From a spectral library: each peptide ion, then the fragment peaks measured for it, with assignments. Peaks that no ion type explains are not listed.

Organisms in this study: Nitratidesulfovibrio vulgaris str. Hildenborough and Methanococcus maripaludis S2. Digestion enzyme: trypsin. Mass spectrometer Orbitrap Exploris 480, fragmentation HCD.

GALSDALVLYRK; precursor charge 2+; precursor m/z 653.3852
> (1064.615,100) y9
> (678.433,70) y5
> (977.582,56) y8
> (579.364,53) y4
> (791.520,51) y6
> (862.556,48) y7
> (589.354,26) y10²⁺
> (532.810,24) y9²⁺
> (242.151,24) b3
> (129.103,22) y1-H2O
> (466.279,21) y3
> (136.076,20) immonium Y
> (515.248,13) b6
> (387.189,12) internal-ALSD
> (1177.693,12) y10
> (147.113,11) y1
> (329.184,10) b4
> (201.124,10) internal-LS
> (628.332,8) b7
> (303.215,8) y2
> (497.238,8) b6-H2O
> (101.071,8) a2
> (274.105,8) internal-SDA
> (316.152,7) internal-LSD
> (129.066,7) b2
> (298.140,7) internal-LSD-H2O
> (426.202,6) b5-H2O
> (727.397,5) b8
Estimated probability: 0.99

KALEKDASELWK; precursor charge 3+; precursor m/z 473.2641
> (129.102,100) y1-H2O
> (147.113,47) y1
> (467.587,47) prec-NH3³⁺
> (645.341,47) y11²⁺
> (422.227,37) b8²⁺
> (159.092,32) immonium W
> (130.087,27) y1-NH3
> (848.415,24) y7
> (662.351,23) y5
> (733.392,18) y6
> (333.190,17) y2
> (609.822,13) y10²⁺
> (185.129,12) internal-AL
> (446.278,12) y3
> (157.134,11) internal-AL-CO
> (488.760,9) y8²⁺
> (976.516,9) y8
> (553.274,8) y9²⁺
> (334.687,8) b6-NH3²⁺
> (1105.551,7) y9
> (343.199,7) b6²⁺
> (575.318,7) y4
> (544.275,7) y9-H2O²⁺
> (442.267,6) b4
> (200.140,6) b2
> (1085.589,6) b10
> (183.113,6) b2-NH3
> (102.056,6) immonium E
> (636.335,5) b11²⁺
Estimated probability: 0.99